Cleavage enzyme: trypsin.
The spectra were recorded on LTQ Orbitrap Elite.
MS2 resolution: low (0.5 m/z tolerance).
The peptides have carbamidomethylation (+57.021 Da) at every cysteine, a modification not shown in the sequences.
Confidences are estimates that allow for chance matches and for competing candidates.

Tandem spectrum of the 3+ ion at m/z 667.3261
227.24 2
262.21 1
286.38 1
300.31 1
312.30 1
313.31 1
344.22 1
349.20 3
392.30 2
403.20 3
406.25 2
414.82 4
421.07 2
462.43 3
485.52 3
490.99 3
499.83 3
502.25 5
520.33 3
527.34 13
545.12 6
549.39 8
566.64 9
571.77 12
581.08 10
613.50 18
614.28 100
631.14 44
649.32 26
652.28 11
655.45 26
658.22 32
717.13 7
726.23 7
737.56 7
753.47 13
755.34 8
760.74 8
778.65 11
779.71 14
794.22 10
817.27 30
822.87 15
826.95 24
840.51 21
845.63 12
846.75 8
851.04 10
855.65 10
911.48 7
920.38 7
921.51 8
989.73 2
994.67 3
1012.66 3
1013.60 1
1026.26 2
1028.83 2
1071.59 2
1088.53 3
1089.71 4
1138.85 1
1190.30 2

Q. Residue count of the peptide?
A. Length: 19 residues.

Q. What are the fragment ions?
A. 349.20 = y3 +SDK, 462.43 = y4 +L, 549.39 = y5 +S, 753.47 = y7 +GF, 840.51 = y8 +S, 421.07 = y8++, 911.48 = y9 +A, 1012.66 = y10 +T, 737.56 = y14++, 794.22 = y15++ +L, 527.34 = b5, 614.28 = b6 +S, 1089.71 = b10, 581.08 = b11++ +A, 571.77 = b11-H2O++, 1013.60 = y10 M+1

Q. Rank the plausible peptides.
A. PSQTLSLTCTASGFSLSDK
Probability correct: 99%